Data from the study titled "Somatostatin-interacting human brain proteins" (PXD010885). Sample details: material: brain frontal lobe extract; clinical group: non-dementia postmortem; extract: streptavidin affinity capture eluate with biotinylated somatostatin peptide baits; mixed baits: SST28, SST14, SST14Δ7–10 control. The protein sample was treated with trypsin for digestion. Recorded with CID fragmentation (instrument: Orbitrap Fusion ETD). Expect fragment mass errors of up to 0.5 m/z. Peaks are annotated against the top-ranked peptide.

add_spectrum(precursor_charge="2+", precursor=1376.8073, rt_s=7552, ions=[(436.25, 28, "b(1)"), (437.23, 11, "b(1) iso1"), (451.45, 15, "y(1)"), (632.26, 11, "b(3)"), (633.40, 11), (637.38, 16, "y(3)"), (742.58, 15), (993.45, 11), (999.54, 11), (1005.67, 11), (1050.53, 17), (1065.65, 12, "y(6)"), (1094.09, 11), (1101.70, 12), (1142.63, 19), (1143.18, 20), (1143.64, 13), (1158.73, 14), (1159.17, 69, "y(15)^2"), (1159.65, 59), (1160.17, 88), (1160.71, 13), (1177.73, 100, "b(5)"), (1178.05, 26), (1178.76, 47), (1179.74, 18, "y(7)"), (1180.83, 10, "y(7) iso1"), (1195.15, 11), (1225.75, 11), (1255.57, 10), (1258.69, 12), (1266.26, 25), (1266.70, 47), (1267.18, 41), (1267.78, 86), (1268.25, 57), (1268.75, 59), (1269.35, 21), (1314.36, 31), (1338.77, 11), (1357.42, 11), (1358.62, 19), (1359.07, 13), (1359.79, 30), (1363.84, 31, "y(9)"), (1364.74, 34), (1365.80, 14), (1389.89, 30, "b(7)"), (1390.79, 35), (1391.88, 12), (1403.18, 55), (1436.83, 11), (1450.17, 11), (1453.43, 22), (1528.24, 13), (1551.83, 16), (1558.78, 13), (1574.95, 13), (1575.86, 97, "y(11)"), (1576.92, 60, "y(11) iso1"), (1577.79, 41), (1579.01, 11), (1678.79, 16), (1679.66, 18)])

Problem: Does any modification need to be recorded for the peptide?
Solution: Yes. Modification entry: an iTRAQ 8-plex tag on the N-terminus, an iTRAQ 8-plex tag on K5 and an iTRAQ 8-plex tag on K16.

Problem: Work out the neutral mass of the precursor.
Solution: First m/z − 1.00728, then × 2: 2751.600 Da.

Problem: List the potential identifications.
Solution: [+304.2054]-MPVIK[+304.2054]PDIANWELSVK[+304.2054]
Estimated confidence: 99%

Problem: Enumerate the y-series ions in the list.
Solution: y1, y3, y6, y7, y9, y11 and y15.

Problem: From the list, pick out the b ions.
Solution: b1, b3, b5 and b7.

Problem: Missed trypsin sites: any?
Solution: Missed sites: 0.